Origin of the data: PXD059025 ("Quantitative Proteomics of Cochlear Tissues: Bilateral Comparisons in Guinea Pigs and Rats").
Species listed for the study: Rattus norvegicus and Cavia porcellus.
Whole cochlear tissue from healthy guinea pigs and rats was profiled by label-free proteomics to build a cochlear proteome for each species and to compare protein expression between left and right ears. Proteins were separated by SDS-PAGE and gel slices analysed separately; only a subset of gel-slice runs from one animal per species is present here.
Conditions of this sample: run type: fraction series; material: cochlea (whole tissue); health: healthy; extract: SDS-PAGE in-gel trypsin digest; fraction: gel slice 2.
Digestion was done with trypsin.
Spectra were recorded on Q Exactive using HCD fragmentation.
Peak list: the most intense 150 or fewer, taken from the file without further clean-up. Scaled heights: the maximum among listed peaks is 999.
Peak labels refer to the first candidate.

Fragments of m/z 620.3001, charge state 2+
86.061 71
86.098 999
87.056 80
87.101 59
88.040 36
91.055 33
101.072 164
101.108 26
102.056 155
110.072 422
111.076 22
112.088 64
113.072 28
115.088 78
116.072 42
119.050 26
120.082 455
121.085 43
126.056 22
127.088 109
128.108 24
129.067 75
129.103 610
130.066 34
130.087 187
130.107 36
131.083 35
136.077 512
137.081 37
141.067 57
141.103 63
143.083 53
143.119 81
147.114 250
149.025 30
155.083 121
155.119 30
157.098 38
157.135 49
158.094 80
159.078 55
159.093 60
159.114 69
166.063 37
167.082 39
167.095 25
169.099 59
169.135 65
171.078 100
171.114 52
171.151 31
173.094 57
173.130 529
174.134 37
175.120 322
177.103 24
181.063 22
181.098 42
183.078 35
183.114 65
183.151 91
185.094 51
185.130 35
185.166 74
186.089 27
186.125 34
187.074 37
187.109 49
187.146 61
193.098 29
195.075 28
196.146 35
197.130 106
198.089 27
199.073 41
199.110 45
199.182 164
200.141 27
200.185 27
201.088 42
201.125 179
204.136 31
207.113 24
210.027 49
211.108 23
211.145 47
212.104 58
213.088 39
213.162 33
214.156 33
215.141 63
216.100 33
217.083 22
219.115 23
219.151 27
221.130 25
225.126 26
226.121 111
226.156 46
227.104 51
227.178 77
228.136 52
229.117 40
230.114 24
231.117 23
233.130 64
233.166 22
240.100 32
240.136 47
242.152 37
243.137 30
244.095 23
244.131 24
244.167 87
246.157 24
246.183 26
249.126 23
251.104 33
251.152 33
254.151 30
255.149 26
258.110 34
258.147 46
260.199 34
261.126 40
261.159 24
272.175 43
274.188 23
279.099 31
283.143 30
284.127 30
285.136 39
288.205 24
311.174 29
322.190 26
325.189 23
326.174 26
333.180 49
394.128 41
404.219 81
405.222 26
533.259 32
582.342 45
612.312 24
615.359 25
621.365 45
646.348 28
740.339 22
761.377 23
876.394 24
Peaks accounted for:
86.10 → immonium L/I
87.10 → immonium L/I 13C
88.04 → immonium D
101.11 → immonium K
102.06 → immonium E
129.10 → y1-H2O
130.09 → y1-NH3
130.11 → y1-H2O 13C
136.08 → immonium Y
137.08 → immonium Y 13C
147.11 → y1
173.13 → a2
174.13 → a2 13C
183.11 → b2-H2O
201.13 → b2
240.10 → EAG-H2O internal
258.11 → EAG internal
258.15 → y2-H2O
333.18 → y3
394.13 → YDD internal
404.22 → y4
405.22 → y4 13C
533.26 → y5
646.35 → y6
761.38 → y7
876.39 → y8
Top hit: SLYDDIEAGEK 0.99
Modifications: none | Chemical formula: C53H82N12O22 | Monoisotopic mass: 1238.5667 Da | Mass error: +15.3 ppm | Matched intensity: 38% | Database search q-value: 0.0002 | Protein: Collagen type XII alpha 1 chain (Col12a1, A0A0G2KAJ7) | Location: 941-951 | Protein's organism: Rattus norvegicus | Stretches of unproven order: S1-L2, G9-E10